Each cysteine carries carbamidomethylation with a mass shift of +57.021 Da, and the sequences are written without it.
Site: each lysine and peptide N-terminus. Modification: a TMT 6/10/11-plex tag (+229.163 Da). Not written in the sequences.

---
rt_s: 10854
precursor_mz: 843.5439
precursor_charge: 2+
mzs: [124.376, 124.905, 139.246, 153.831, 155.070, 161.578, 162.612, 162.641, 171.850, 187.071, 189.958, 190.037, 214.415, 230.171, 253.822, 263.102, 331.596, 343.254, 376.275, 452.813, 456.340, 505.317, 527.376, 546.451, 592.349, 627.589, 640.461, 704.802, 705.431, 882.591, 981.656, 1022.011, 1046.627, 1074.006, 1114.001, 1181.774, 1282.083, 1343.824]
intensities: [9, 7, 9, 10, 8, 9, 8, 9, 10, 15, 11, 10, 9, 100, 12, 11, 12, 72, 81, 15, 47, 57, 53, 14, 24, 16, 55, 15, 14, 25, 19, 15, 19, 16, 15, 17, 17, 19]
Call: LIALLEVLSQ[+0.9840]K [0.99]
Mods: deamidation on Q10
Formula: C73[13C]8H142N14[15N]2O21
Precursor error: -0.7 ppm
Share of listed intensity explained: 68%
Measured neutral mass: 1685.073 Da
What each peak is: 230.17 [tag ion], 343.25 [b1], 376.28 [y1], 456.34 [b2], 505.32 [y2], 527.38 [b3], 592.35 [y3], 640.46 [b4], 705.43 [y4], 882.59 [b6], 981.66 [b7], 1046.63 [y7], 1181.77 [b9], 1343.82 [y10]

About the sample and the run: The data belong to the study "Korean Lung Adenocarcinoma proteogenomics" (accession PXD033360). Biological source: Homo sapiens. Proteolysis was carried out with trypsin. Mass spectrometer: Q Exactive. Fragmentation method: HCD.